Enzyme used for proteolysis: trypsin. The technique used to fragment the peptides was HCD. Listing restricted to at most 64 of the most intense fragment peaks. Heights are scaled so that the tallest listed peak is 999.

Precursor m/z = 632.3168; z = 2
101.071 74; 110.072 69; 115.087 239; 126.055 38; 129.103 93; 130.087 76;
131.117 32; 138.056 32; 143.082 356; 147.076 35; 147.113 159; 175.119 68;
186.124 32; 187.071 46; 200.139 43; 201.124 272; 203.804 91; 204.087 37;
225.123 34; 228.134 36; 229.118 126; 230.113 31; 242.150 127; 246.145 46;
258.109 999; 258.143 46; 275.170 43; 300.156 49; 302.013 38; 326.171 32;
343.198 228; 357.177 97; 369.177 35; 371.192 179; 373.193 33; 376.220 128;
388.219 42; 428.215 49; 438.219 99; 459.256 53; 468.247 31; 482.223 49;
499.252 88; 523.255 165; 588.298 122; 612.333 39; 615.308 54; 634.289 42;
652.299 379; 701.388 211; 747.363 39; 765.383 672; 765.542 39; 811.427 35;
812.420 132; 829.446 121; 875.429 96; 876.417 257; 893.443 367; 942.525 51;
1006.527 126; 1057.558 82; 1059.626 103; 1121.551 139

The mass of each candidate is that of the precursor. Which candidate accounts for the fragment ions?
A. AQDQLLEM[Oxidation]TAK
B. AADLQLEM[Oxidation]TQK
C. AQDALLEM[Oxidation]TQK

Final answer: B, AADLQLEM[Oxidation]TQK. Count the b and y ions that match: 1 for A, 14 for B and 8 for C.

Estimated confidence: 99%
Annotated peaks: 147.113 is y1; 275.170 is y2; 376.220 is y3; 523.255 is y4; 652.299 is y5; 765.383 is y6; 893.443 is y7; 1006.527 is y8; 1121.551 is y9; 143.082 is b2; 258.109 is b3; 371.192 is b4; 499.252 is b5; 612.333 is b6; 129.103 is y1-H2O; 130.087 is y1-NH3; 258.143 is y2-NH3; 459.256 is y4-CH4SO; 588.298 is y5-CH4SO; 634.289 is y5-H2O; 701.388 is y6-CH4SO; 829.446 is y7-CH4SO; 875.429 is y7-H2O; 876.417 is y7-NH3; 438.219 is y7-H2O 2+; 942.525 is y8-CH4SO; 1057.558 is y9-CH4SO; 482.223 is b5-NH3; 115.087 is a2; 230.113 is a3; 343.198 is a4; 187.071 is internal AD; 201.124 is internal DL-CO; 229.118 is internal DL; 242.150 is internal LQ; 300.156 is internal ADL; 357.177 is internal DLQ; 428.215 is internal ADLQ; 101.071 is immonium Q